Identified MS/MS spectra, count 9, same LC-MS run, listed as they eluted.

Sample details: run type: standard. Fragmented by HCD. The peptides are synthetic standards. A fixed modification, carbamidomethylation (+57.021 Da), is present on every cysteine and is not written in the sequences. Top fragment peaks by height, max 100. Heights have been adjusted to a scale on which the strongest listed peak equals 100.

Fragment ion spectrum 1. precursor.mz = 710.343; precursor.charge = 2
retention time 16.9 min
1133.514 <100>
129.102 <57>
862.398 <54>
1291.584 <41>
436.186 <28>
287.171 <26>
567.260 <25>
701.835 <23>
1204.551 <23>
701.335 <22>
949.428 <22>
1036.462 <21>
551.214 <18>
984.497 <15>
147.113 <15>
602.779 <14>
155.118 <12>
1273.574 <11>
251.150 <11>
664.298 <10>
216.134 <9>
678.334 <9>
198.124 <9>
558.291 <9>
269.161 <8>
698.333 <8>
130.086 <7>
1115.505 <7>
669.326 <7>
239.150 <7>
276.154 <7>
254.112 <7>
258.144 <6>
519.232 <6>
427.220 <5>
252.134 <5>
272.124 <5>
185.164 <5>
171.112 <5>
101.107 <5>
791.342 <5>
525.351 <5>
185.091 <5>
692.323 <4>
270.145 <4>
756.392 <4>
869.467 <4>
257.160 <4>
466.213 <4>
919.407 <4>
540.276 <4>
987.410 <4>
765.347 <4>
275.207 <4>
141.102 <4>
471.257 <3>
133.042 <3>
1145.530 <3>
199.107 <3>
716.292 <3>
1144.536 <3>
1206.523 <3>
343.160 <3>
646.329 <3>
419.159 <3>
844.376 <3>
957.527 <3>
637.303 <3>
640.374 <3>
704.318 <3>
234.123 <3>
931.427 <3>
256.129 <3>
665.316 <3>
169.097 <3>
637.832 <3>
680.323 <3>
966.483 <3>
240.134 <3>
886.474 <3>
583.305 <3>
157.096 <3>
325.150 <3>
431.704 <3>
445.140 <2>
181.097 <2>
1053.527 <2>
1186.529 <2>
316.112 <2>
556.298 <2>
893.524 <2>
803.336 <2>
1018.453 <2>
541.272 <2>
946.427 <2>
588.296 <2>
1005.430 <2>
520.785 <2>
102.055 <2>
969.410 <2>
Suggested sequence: KSAPSSPTLDCEK
Match confidence: firm
Chemical formula: C58H98N16O23S; Matched intensity: 79%
Fragment matches: 101.107 = a1; 102.055 = imm E; 129.102 = y1-H2O; 130.086 = y1-NH3; 133.042 = imm C(cam); 141.102 = internal AP-CO; 147.113 = y1; 157.096 = internal PS-CO; 169.097 = internal AP; 185.091 = internal PS; 198.124 = b2-H2O; 199.107 = b2-NH3; 216.134 = b2; 254.112 = internal PSS-H2O; 256.129 = internal SAP; 258.144 = y2-H2O; 269.161 = b3-H2O; 270.145 = b3-NH3; 272.124 = internal PSS; 276.154 = y2; 287.171 = b3; 343.160 = internal SAPS; 419.159 = y3-NH3; 427.220 = internal PTLD; 431.704 = y7++; 436.186 = y3; 466.213 = y8-H2O++; 471.257 = b5; 540.276 = b6-H2O; 551.214 = y4; 558.291 = b6; 567.260 = y10++; 583.305 = internal PSSPTL; 602.779 = y11++; 664.298 = y5; 701.335 = precursor-H2O++; 701.835 = precursor-NH3++; 716.292 = internal PTLDCE; 756.392 = b8; 765.347 = y6; 862.398 = y7; 869.467 = b9; 931.427 = y8-H2O; 949.428 = y8; 966.483 = b10-H2O; 984.497 = b10; 1018.453 = y9-H2O; 1036.462 = y9; 1115.505 = y10-H2O; 1133.514 = y10; 1144.536 = b11; 1145.530 = b11 iso1; 1204.551 = y11; 1273.574 = b12; 1291.584 = y12
Apparently also in the isolation window: LVGTEQSGQPCSR, 2+, precursor 709.84. Ions: 519.232 = y4; 704.318 = y6; 791.342 = y7; 919.407 = y8; 1206.523 = y11

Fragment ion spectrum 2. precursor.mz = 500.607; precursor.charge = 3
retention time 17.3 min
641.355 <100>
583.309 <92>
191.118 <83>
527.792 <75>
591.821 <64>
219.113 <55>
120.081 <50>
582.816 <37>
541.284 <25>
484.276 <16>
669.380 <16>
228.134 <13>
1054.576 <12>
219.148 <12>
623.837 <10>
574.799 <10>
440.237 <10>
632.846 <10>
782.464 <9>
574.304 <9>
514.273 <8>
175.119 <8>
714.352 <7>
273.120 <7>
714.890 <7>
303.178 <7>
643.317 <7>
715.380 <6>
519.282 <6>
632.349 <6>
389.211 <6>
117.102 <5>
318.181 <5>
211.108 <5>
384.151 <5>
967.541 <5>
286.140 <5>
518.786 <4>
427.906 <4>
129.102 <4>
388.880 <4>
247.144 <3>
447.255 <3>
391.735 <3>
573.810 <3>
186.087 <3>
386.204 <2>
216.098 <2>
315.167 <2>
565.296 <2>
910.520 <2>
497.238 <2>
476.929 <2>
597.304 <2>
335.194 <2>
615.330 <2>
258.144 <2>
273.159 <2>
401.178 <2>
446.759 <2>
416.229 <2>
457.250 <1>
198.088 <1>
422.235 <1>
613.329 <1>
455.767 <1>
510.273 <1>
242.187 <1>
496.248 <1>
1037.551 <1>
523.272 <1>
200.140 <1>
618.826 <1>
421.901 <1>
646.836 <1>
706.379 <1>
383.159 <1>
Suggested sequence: AFVQSGQLKTHQR
Match confidence: firm
Chemical formula: C65H106N22O19; Matched intensity: 87%
Fragment matches: 120.081 = imm F; 175.119 = y1; 186.087 = internal GQ; 191.118 = a2; 198.088 = internal QS-H2O; 200.140 = internal VQ-CO; 216.098 = internal QS; 219.113 = b2; 219.148 = internal FV-CO; 228.134 = internal VQ; 242.187 = internal LK; 247.144 = internal FV; 273.120 = internal QSG; 303.178 = y2; 315.167 = internal VQS; 318.181 = b3; 335.194 = y5++; 386.204 = internal SGQL; 391.735 = y6++; 401.178 = internal QSGQ; 427.906 = y11+++; 440.237 = y3; 446.759 = y7-H2O++; 447.255 = y7-NH3++; 455.767 = y7++; 476.929 = y12+++; 484.276 = y8++; 518.786 = y9-H2O++; 519.282 = y9-NH3++; 523.272 = y4-H2O; 527.792 = y9++; 541.284 = y4; 582.816 = y10-H2O++; 583.309 = y10-NH3++; 591.821 = y10++; 632.349 = y11-H2O++; 632.846 = y11-NH3++; 641.355 = y11++; 669.380 = y5; 706.379 = y12-NH3++; 714.890 = y12++; 782.464 = y6; 910.520 = y7; 967.541 = y8; 1037.551 = y9-NH3; 1054.576 = y9

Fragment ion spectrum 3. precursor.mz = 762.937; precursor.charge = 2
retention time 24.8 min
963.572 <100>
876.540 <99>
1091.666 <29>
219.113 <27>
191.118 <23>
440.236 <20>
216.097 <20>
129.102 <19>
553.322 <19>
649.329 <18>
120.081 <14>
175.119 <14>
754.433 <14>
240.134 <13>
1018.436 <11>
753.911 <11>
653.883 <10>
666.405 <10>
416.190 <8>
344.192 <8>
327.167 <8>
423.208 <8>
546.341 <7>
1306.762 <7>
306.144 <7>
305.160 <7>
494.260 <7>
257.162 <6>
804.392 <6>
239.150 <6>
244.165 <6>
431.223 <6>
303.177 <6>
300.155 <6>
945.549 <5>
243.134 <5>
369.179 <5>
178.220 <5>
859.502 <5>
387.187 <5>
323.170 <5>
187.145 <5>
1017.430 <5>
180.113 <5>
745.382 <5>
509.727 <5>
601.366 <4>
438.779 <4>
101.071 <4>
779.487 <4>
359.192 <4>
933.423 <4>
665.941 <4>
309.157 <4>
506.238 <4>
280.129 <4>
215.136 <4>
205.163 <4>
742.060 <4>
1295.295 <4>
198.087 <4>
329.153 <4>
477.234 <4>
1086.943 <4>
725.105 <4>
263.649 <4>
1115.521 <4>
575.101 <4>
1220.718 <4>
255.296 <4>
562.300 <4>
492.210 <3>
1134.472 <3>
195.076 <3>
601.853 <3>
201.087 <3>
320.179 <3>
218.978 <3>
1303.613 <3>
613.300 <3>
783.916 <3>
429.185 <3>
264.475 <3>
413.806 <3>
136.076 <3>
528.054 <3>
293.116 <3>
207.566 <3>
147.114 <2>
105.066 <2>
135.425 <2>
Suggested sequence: AFSQKSPLIIHQR
Match confidence: firm
Chemical formula: C69H113N21O18; Matched intensity: 62%
Fragment matches: 101.071 = imm Q; 120.081 = imm F; 175.119 = y1; 191.118 = a2; 198.087 = internal SQ-H2O; 216.097 = internal SQ; 219.113 = b2; 257.162 = internal QK; 303.177 = y2; 306.144 = b3; 344.192 = internal SQK; 416.190 = b4-H2O; 423.208 = y3-NH3; 431.223 = internal SQKS; 440.236 = y3; 546.341 = y9++; 553.322 = y4; 562.300 = b5; 601.366 = y10-H2O++; 601.853 = y10-NH3++; 649.329 = b6; 653.883 = y11++; 666.405 = y5; 779.487 = y6; 876.540 = y7; 963.572 = y8; 1091.666 = y9; 1306.762 = y11

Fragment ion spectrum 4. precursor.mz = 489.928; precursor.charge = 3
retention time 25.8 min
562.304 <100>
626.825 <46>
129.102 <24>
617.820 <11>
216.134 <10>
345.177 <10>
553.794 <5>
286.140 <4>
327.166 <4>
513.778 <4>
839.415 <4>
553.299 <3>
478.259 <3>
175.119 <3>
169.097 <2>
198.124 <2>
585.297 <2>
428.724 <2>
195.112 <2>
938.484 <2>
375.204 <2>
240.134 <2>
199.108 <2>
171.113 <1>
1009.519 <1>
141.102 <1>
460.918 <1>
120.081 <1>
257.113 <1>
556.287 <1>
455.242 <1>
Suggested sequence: SKEPAVGSRFFSR
Match confidence: firm
Chemical formula: C65H102N20O19; Matched intensity: 86%
Fragment matches: 120.081 = imm F; 141.102 = internal PA-CO; 169.097 = internal PA; 171.113 = internal AV; 175.119 = y1; 198.124 = b2-H2O; 199.108 = b2-NH3; 216.134 = b2; 327.166 = b3-H2O; 345.177 = b3; 375.204 = y10+++; 428.724 = y7++; 460.918 = y12+++; 478.259 = y8++; 513.778 = y9++; 553.299 = y10-H2O++; 553.794 = y10-NH3++; 556.287 = y4; 562.304 = y10++; 617.820 = y11-H2O++; 626.825 = y11++; 839.415 = y7-NH3; 938.484 = y8-NH3; 1009.519 = y9-NH3

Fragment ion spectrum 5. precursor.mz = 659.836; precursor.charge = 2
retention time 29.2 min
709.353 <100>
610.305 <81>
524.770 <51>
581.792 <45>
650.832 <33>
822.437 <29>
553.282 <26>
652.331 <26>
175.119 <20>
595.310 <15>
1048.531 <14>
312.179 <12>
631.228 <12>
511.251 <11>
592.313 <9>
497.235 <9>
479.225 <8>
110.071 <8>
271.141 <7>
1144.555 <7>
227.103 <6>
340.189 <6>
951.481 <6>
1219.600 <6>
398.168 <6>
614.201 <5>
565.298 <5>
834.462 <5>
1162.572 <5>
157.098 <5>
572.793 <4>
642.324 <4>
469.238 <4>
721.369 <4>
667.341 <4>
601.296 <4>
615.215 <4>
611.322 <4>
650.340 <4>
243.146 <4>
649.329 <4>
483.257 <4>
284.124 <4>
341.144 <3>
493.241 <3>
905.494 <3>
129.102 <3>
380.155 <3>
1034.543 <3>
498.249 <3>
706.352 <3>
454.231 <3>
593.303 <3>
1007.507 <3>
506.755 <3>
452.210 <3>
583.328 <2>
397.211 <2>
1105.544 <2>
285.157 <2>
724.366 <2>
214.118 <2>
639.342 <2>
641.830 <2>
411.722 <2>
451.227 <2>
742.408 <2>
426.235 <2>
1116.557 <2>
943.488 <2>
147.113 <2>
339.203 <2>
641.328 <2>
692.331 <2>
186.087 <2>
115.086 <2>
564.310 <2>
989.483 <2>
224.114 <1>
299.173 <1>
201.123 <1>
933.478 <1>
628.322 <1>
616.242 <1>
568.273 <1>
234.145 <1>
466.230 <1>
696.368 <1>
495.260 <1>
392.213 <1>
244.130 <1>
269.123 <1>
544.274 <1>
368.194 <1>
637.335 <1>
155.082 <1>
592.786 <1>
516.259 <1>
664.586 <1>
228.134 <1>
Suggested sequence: VGGGPELGGPWHR
Match confidence: firm
Chemical formula: C59H87N19O16; Matched intensity: 81%
Fragment matches: 110.071 = imm H; 129.102 = a2; 155.082 = internal GP; 157.098 = b2; 175.119 = y1; 214.118 = b3; 227.103 = internal PE; 228.134 = internal LGG; 243.146 = a4; 269.123 = internal GGGP; 271.141 = b4; 284.124 = internal GPE; 312.179 = y2; 340.189 = internal PEL; 341.144 = internal GGPE; 368.194 = b5; 397.211 = internal GPEL; 411.722 = y7++; 454.231 = internal PELGG; 469.238 = a6; 479.225 = b6-H2O; 497.235 = b6; 516.259 = y9-NH3++; 524.770 = y9++; 544.274 = y10-H2O++; 553.282 = y10++; 572.793 = y11-H2O++; 581.792 = y11++; 592.313 = b7-H2O; 595.310 = y4; 601.296 = y12-H2O++; 610.305 = y12++; 639.342 = a8; 649.329 = b8-H2O; 650.832 = precursor-H2O++; 652.331 = y5; 667.341 = b8; 692.331 = y6-NH3; 696.368 = a9; 706.352 = b9-H2O; 709.353 = y6; 724.366 = b9; 822.437 = y7; 933.478 = y8-H2O; 951.481 = y8; 989.483 = b11-H2O; 1048.531 = y9; 1105.544 = y10; 1116.557 = a12; 1144.555 = b12; 1162.572 = y11; 1219.600 = y12

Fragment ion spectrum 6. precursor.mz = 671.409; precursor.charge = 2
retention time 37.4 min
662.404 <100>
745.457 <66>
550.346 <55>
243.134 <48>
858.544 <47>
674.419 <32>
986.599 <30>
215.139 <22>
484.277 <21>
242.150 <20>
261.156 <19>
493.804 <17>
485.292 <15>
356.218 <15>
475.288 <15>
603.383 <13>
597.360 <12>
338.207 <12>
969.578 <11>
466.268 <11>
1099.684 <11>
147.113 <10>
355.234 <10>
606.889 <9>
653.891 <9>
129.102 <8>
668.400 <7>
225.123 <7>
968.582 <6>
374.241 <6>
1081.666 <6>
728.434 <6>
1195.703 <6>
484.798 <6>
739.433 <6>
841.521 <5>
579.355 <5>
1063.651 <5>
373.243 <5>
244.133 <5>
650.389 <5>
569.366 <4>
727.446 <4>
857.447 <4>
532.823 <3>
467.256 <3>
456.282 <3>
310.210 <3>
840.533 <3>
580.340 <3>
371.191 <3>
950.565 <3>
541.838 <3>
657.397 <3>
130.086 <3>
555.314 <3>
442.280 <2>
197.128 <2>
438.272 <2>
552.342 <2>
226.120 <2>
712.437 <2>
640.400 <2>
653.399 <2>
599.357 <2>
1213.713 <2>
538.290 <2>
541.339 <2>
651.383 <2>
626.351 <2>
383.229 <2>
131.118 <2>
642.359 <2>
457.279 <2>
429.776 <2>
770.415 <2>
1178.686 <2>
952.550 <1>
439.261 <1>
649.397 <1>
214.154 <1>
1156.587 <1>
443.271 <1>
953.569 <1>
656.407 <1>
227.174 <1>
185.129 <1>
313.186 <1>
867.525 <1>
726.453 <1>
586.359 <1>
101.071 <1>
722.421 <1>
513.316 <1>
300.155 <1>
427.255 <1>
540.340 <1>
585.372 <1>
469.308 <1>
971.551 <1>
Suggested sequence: ELLQLAAKTLNK
Match confidence: firm
Chemical formula: C60H108N16O18; Matched intensity: 90%
Fragment matches: 101.071 = imm Q; 129.102 = y1-H2O; 130.086 = y1-NH3; 147.113 = y1; 185.129 = internal LA; 214.154 = internal LQ-CO; 215.139 = a2; 225.123 = b2-H2O; 227.174 = internal LL; 242.150 = internal LQ; 243.134 = b2; 261.156 = y2; 313.186 = internal QLA; 338.207 = b3-H2O; 355.234 = internal LLQ; 356.218 = b3; 374.241 = y3; 429.776 = y8++; 456.282 = a4; 457.279 = y4-H2O; 466.268 = b4-H2O; 475.288 = y4; 484.277 = b4; 485.292 = y9-NH3++; 493.804 = y9++; 532.823 = b10-NH3++; 541.339 = b10++; 541.838 = y10-NH3++; 550.346 = y10++; 569.366 = a5; 579.355 = b5-H2O; 580.340 = b5-NH3; 585.372 = y5-H2O; 586.359 = y5-NH3; 597.360 = b5; 603.383 = y5; 606.889 = y11++; 640.400 = a6; 650.389 = b6-H2O; 656.407 = y6-H2O; 657.397 = y6-NH3; 662.404 = precursor-H2O++; 668.400 = b6; 674.419 = y6; 727.446 = y7-H2O; 728.434 = y7-NH3; 739.433 = b7; 745.457 = y7; 840.533 = y8-H2O; 841.521 = y8-NH3; 858.544 = y8; 867.525 = b8; 950.565 = b9-H2O; 968.582 = b9; 969.578 = y9-NH3; 986.599 = y9; 1063.651 = b10-H2O; 1081.666 = b10; 1099.684 = y10; 1178.686 = b11-NH3; 1195.703 = b11

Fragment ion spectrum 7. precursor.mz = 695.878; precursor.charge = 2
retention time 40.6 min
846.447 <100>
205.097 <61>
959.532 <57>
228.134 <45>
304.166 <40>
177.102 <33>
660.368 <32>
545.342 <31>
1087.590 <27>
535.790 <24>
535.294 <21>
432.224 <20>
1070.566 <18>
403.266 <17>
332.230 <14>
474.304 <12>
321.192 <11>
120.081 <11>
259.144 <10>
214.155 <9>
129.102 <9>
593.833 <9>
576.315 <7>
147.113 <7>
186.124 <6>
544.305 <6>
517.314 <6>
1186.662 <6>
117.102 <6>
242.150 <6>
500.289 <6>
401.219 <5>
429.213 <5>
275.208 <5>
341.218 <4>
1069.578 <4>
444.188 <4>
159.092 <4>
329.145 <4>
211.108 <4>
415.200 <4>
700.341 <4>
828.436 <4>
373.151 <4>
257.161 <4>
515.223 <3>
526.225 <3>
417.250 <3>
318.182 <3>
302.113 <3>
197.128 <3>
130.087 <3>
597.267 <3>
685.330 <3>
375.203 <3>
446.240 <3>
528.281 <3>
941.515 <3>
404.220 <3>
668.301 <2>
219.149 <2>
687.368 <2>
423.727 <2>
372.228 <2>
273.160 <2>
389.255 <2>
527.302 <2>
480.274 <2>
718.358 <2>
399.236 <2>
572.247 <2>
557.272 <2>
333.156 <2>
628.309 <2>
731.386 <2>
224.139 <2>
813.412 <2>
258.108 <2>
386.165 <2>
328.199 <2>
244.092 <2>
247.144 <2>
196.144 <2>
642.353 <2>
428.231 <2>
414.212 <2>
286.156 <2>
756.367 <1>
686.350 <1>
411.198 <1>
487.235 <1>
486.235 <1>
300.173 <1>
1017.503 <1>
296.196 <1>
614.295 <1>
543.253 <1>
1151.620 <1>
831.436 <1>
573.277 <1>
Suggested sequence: GFVQIWDAAAGKK
Match confidence: firm
Chemical formula: C65H99N17O17; Matched intensity: 83%
Fragment matches: 120.081 = imm F; 129.102 = y1-H2O; 130.087 = y1-NH3; 147.113 = y1; 159.092 = imm W; 177.102 = a2; 186.124 = internal GK; 205.097 = b2; 214.155 = internal QI-CO; 219.149 = internal FV-CO; 228.134 = internal VQ; 242.150 = internal QI; 247.144 = internal FV; 257.161 = internal AGK; 258.108 = internal DAA; 275.208 = y2; 286.156 = b3-H2O; 300.173 = internal IW; 302.113 = internal WD; 304.166 = b3; 328.199 = internal AAGK; 329.145 = internal DAAA; 332.230 = y3; 341.218 = internal VQI; 373.151 = internal WDA; 375.203 = internal FVQ; 403.266 = y4; 414.212 = b4-H2O; 415.200 = b4-NH3; 423.727 = y8++; 428.231 = internal QIW; 432.224 = b4; 444.188 = internal WDAA; 474.304 = y5; 480.274 = y9++; 486.235 = internal IWDA; 527.302 = b5-H2O; 528.281 = b5-NH3; 535.294 = y10-H2O++; 535.790 = y10-NH3++; 543.253 = internal QIWD; 545.342 = y6; 593.833 = y11++; 642.353 = y7-H2O; 660.368 = y7; 687.368 = precursor-NH3++; 731.386 = b6; 828.436 = y8-H2O; 846.447 = y8; 941.515 = y9-H2O; 959.532 = y9; 1069.578 = y10-H2O; 1070.566 = y10-NH3; 1087.590 = y10; 1186.662 = y11

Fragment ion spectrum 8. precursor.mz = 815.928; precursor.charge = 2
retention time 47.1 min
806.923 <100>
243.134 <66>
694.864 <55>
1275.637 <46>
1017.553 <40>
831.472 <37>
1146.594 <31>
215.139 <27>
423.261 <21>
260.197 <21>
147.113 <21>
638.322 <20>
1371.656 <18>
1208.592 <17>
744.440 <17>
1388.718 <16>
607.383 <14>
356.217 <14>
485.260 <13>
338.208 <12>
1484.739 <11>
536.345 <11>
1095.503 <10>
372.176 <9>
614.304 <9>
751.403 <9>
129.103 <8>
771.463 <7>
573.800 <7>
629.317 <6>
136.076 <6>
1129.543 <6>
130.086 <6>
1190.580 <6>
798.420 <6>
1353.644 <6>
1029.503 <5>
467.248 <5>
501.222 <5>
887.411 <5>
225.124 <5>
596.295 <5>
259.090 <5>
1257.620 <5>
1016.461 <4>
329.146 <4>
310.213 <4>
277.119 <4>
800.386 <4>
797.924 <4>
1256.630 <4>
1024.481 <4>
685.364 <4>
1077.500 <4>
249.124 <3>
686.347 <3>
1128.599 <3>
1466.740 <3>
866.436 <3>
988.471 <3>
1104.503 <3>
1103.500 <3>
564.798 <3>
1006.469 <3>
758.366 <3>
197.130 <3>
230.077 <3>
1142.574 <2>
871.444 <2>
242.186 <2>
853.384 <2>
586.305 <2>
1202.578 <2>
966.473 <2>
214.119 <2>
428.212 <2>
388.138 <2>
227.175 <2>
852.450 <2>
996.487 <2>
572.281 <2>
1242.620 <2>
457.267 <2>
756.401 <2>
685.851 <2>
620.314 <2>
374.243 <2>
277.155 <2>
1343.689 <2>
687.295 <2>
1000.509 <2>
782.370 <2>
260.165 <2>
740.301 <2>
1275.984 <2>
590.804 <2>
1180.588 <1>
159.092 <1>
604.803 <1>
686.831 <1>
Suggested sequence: ELIEEWSHALYLK
Match confidence: firm
Chemical formula: C77H115N17O22; Matched intensity: 86%
Fragment matches: 129.103 = y1-H2O; 130.086 = y1-NH3; 136.076 = imm Y; 147.113 = y1; 159.092 = imm W; 215.139 = a2; 225.124 = b2-H2O; 227.175 = internal LI; 242.186 = y2-H2O; 243.134 = b2; 259.090 = internal EE; 260.197 = y2; 277.155 = internal LY; 338.208 = b3-H2O; 356.217 = b3; 372.176 = internal IEE; 423.261 = y3; 457.267 = a4; 467.248 = b4-H2O; 485.260 = b4; 536.345 = y4; 564.798 = y9-H2O++; 573.800 = y9++; 586.305 = a5; 596.295 = b5-H2O; 604.803 = b10++; 607.383 = y5; 614.304 = b5; 629.317 = y10-H2O++; 638.322 = y10++; 685.851 = y11-H2O++; 686.347 = y11-NH3++; 694.864 = y11++; 744.440 = y6; 751.403 = y12++; 782.370 = b6-H2O; 800.386 = b6; 806.923 = precursor-H2O++; 831.472 = y7; 887.411 = b7; 1006.469 = b8-H2O; 1017.553 = y8; 1024.481 = b8; 1077.500 = b9-H2O; 1095.503 = b9; 1146.594 = y9; 1190.580 = b10-H2O; 1208.592 = b10; 1257.620 = y10-H2O; 1275.637 = y10; 1353.644 = b11-H2O; 1371.656 = b11; 1388.718 = y11; 1466.740 = b12-H2O; 1484.739 = b12

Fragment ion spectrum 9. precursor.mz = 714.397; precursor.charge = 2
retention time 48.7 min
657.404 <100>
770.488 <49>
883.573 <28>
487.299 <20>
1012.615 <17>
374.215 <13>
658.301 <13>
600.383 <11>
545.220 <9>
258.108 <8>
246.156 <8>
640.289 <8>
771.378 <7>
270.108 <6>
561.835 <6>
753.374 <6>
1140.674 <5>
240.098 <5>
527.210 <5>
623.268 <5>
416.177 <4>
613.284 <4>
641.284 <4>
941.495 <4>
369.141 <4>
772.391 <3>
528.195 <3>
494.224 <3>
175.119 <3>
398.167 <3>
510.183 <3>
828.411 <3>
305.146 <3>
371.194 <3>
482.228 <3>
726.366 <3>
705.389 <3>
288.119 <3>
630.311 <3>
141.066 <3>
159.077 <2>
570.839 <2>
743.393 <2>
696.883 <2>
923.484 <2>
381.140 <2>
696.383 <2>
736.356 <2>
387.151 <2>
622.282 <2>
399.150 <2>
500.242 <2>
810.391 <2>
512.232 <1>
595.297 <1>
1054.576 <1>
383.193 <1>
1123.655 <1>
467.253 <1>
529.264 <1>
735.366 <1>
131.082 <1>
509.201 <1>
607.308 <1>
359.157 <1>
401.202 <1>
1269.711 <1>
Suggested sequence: GTEQELIGLLQAR
Match confidence: firm
Chemical formula: C61H106N18O21; Matched intensity: 86%
Fragment matches: 131.082 = a2; 141.066 = b2-H2O; 159.077 = b2; 175.119 = y1; 240.098 = internal EQ-H2O; 246.156 = y2; 258.108 = internal EQ; 270.108 = b3-H2O; 288.119 = b3; 359.157 = internal TEQ; 369.141 = internal EQE-H2O; 371.194 = internal QEL; 374.215 = y3; 387.151 = internal EQE; 398.167 = b4-H2O; 399.150 = b4-NH3; 416.177 = b4; 487.299 = y4; 527.210 = b5-H2O; 528.195 = b5-NH3; 545.220 = b5; 561.835 = y10-H2O++; 570.839 = y10++; 600.383 = y5; 630.311 = a6; 640.289 = b6-H2O; 641.284 = b6-NH3; 657.404 = y6; 658.301 = b6; 705.389 = precursor-H2O++; 753.374 = b7-H2O; 770.488 = y7; 828.411 = b8; 883.573 = y8; 923.484 = b9-H2O; 941.495 = b9; 1012.615 = y9; 1054.576 = b10; 1123.655 = y10-NH3; 1140.674 = y10; 1269.711 = y11